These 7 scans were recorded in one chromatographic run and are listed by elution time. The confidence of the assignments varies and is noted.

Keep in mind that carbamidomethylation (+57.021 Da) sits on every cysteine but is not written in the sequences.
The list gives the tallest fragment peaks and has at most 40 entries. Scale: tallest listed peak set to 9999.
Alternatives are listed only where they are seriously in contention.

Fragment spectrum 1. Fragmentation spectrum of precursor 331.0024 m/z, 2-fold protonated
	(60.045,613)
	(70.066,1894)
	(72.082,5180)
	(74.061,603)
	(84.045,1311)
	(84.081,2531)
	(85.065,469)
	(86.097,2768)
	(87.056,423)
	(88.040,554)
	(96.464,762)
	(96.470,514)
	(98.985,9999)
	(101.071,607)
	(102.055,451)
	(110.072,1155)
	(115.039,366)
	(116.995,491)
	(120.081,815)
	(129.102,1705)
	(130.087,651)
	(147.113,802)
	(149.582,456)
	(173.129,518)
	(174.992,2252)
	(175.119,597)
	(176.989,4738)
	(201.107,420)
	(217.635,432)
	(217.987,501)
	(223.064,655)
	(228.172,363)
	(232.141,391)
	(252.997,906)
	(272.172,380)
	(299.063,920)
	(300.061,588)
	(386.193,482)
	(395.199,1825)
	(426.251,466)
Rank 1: not identified

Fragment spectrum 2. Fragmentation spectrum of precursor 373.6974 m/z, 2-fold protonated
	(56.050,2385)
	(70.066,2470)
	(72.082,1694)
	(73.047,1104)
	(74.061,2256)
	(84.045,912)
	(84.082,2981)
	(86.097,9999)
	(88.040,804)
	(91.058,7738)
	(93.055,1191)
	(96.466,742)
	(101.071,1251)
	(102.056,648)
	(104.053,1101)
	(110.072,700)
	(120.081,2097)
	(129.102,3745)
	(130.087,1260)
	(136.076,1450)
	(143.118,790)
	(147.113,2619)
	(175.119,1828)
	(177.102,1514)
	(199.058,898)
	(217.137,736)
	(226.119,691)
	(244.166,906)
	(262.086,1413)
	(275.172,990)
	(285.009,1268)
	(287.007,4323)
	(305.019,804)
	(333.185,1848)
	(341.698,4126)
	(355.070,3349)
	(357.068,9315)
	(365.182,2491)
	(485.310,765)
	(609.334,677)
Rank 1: none found

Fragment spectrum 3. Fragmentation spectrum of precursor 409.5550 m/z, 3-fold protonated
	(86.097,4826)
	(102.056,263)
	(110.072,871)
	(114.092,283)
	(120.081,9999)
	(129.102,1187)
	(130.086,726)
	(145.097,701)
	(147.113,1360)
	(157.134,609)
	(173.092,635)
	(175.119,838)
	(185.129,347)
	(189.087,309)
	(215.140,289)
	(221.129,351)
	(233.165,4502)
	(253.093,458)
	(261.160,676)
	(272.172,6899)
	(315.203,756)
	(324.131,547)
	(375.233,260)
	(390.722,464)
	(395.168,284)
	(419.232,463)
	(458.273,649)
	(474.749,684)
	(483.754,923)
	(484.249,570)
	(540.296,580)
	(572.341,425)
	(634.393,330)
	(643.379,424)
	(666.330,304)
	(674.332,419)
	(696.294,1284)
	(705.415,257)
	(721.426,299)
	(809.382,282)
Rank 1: FIEGHAGSLPAK (confidence 95%)
PTMs: none | Explained intensity: 65% | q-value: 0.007 | Source protein: Innexin (WBGene00096404, A0A2A6BD98) | Location: 327-338 | Species: Pristionchus pacificus
Peak assignments:
	(86.097,4826) = imm. L/I
	(102.056,263) = imm. E
	(110.072,871) = imm. H
	(114.092,283) = n/a
	(120.081,9999) = imm. F
	(129.102,1187) = y1-H2O
	(130.086,726) = y1-NH3
	(145.097,701) = n/a
	(147.113,1360) = y1
	(157.134,609) = n/a
	(173.092,635) = n/a
	(175.119,838) = n/a
	(185.129,347) = n/a
	(189.087,309) = n/a
	(215.140,289) = n/a
	(221.129,351) = n/a
	(233.165,4502) = a2
	(253.093,458) = n/a
	(261.160,676) = b2
	(272.172,6899) = n/a
	(315.203,756) = y3
	(324.131,547) = internal EGH
	(375.233,260) = n/a
	(390.722,464) = y8 2+
	(395.168,284) = internal EGHA
	(419.232,463) = y9 2+
	(458.273,649) = n/a
	(474.749,684) = y10-H2O 2+
	(483.754,923) = y10 2+
	(484.249,570) = n/a
	(540.296,580) = y11 2+
	(572.341,425) = y6
	(634.393,330) = n/a
	(643.379,424) = y7
	(666.330,304) = n/a
	(674.332,419) = n/a
	(696.294,1284) = n/a
	(705.415,257) = n/a
	(721.426,299) = n/a
	(809.382,282) = n/a

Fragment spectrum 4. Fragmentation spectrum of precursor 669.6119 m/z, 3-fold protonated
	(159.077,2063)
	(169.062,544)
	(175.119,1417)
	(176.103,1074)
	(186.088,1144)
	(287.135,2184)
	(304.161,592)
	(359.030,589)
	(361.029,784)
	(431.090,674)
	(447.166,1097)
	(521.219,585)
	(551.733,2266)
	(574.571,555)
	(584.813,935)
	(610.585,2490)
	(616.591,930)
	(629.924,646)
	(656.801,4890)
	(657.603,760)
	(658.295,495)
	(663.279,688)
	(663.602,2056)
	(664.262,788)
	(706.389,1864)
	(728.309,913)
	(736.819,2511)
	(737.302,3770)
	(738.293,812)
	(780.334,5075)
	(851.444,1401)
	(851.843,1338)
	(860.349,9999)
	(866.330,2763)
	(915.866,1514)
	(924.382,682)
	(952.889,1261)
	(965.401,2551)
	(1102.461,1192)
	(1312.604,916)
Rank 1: unknown

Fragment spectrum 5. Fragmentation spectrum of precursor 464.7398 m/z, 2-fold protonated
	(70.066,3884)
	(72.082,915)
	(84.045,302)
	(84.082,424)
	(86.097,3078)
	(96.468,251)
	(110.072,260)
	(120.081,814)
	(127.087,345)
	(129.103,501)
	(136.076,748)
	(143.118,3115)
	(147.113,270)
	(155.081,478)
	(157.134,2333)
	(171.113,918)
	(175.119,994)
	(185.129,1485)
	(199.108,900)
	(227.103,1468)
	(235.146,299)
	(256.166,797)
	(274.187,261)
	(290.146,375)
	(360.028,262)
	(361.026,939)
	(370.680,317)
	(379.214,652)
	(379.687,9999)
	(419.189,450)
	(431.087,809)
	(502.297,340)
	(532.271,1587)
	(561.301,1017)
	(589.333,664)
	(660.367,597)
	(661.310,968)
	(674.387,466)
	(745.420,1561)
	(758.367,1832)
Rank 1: GLPEIEDR (confidence 95%)
PTMs: none | Explained intensity: 63% | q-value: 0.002 | Source protein: Ketn-1 (WBGene00115220, A0A2A6C1B7) | Location: 1133-1140 | Species: Pristionchus pacificus
Peak assignments:
	(70.066,3884) = imm. P
	(72.082,915) = n/a
	(84.045,302) = imm. E-H2O
	(84.082,424) = n/a
	(86.097,3078) = imm. L/I
	(96.468,251) = n/a
	(110.072,260) = n/a
	(120.081,814) = n/a
	(127.087,345) = n/a
	(129.103,501) = n/a
	(136.076,748) = n/a
	(143.118,3115) = a2
	(147.113,270) = n/a
	(155.081,478) = n/a
	(157.134,2333) = n/a
	(171.113,918) = b2
	(175.119,994) = y1
	(185.129,1485) = n/a
	(199.108,900) = internal PE-CO
	(227.103,1468) = internal PE
	(235.146,299) = n/a
	(256.166,797) = n/a
	(274.187,261) = n/a
	(290.146,375) = y2
	(360.028,262) = n/a
	(361.026,939) = n/a
	(370.680,317) = y6-H2O 2+
	(379.214,652) = n/a
	(379.687,9999) = y6 2+
	(419.189,450) = y3
	(431.087,809) = n/a
	(502.297,340) = n/a
	(532.271,1587) = y4
	(561.301,1017) = n/a
	(589.333,664) = n/a
	(660.367,597) = n/a
	(661.310,968) = y5
	(674.387,466) = n/a
	(745.420,1561) = n/a
	(758.367,1832) = y6

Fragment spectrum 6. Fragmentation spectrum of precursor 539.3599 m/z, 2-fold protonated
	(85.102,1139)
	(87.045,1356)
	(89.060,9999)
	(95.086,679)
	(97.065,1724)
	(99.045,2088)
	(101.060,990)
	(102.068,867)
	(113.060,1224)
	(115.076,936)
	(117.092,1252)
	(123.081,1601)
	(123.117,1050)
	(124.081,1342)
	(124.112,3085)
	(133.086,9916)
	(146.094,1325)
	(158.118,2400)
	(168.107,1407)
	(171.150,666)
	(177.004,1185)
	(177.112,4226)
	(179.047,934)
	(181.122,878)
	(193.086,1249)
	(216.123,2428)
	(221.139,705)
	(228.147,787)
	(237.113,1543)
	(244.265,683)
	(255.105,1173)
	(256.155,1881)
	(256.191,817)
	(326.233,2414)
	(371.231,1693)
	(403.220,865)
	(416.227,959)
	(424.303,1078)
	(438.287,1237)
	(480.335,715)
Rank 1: no confident match

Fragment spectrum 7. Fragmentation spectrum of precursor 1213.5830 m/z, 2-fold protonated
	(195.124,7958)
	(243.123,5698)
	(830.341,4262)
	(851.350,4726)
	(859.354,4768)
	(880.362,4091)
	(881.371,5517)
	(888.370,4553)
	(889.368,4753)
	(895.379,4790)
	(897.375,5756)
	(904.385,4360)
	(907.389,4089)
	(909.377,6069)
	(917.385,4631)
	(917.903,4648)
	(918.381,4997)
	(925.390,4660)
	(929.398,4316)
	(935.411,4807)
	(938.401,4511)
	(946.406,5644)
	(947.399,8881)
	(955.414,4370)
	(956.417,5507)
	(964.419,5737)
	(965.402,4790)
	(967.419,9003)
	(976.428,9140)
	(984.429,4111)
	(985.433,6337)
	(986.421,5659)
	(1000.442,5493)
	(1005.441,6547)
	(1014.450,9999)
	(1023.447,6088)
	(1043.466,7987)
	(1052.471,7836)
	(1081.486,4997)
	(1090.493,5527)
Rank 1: none found

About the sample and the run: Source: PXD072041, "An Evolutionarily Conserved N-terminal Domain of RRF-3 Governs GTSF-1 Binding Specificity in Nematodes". Species listed for the study: Caenorhabditis briggsae and Pristionchus pacificus. Experimental condition: material: whole animals (gravid adults); genotype: wild type; treatment: IgG control (rabbit IgG); time: adult; extract: immunoprecipitation. The protein sample was treated with trypsin for digestion. Fragmentation was carried out by HCD, with Q Exactive Plus as the instrument.